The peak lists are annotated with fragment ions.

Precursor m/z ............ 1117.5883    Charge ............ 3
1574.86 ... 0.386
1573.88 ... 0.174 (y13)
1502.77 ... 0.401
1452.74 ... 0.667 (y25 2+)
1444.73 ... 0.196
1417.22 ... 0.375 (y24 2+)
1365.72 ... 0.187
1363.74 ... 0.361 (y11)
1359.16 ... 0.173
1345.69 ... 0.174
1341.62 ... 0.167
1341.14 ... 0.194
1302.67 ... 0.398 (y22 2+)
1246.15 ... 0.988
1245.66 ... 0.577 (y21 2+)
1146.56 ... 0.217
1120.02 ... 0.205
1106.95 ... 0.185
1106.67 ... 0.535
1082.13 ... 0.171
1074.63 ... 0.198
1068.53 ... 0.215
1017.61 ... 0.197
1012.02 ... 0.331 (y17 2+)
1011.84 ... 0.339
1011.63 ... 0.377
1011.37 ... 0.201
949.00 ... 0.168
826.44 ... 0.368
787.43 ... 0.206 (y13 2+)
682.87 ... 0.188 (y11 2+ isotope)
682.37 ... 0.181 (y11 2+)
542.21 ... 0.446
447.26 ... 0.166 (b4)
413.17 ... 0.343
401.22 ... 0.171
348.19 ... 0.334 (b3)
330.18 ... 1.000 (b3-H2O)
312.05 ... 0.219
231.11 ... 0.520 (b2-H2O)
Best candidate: FTVVATQNPIEQQGTYPLPEAQLDRFLFK - fairly high
Elemental formula: C155H236N38O45 | Monoisotopic mass: 3349.7347 Da | Error: +2.5 ppm | From protein: MoxR-like ATPase (CCNA_00601, A0A0H3C7C5) | Species: Caulobacter vibrioides | Observed mass: 3349.743 Da | Residues the ladder does not order: F1-V3, T6-Q7, P9-Q12, Q13-Y16, P17-L18, P19-K29

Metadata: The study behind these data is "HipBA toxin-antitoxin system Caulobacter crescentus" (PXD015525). The sample comes from Caulobacter vibrioides NA1000. Sample details: strain: NA1000; material: cells; genotype: wild type; time: exponential phase; medium: PYE; extract: SCX fraction, IMAC phosphopeptide enrichment. Digest: trypsin. MS2 spectra: HCD, acquired on Q Exactive.